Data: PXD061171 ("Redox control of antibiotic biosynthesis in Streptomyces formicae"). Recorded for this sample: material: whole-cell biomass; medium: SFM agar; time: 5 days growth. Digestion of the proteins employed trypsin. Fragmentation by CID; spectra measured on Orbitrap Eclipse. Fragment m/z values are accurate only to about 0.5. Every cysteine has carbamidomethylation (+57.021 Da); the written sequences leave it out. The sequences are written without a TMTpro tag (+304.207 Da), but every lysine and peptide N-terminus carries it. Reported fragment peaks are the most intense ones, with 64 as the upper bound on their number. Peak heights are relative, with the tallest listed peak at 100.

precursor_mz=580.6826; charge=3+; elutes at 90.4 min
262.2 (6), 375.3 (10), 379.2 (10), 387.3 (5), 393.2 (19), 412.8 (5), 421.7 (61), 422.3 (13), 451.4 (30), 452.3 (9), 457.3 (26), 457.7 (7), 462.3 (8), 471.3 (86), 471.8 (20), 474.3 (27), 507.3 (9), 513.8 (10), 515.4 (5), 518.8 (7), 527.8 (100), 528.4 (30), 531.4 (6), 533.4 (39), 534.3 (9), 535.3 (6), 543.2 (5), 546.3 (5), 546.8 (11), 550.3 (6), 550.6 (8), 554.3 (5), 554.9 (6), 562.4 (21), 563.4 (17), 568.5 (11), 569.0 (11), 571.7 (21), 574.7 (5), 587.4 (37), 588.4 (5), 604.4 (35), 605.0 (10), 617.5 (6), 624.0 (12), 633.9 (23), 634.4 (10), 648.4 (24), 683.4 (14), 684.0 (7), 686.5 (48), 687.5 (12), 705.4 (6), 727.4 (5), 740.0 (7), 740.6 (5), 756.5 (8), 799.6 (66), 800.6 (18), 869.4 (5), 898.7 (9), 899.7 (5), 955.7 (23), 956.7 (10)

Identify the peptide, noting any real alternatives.
LDDHGVLVLVLSR (almost certain)

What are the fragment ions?
262.2 = y(2); 375.3 = y(3); 474.3 = y(4); 587.4 = y(5); 686.5 = y(6); 799.6 = y(7); 898.7 = y(8); 955.7 = y(9); 546.8 = y(10)²⁺; 604.4 = y(11)²⁺; 533.4 = b(2); 648.4 = b(3); 393.2 = b(4)²⁺; 421.7 = b(5)²⁺; 471.3 = b(6)²⁺; 527.8 = b(7)²⁺; 633.9 = b(9)²⁺; 683.4 = b(10)²⁺; 740.0 = b(11)²⁺; 515.4 = b(2)-H2O; 462.3 = b(6)-H2O²⁺; 518.8 = b(7)-H2O²⁺; 568.5 = b(8)-H2O²⁺; 534.3 = b(2) isotope; 588.4 = y(5) isotope; 687.5 = y(6) isotope; 800.6 = y(7) isotope; 899.7 = y(8) isotope; 956.7 = y(9) isotope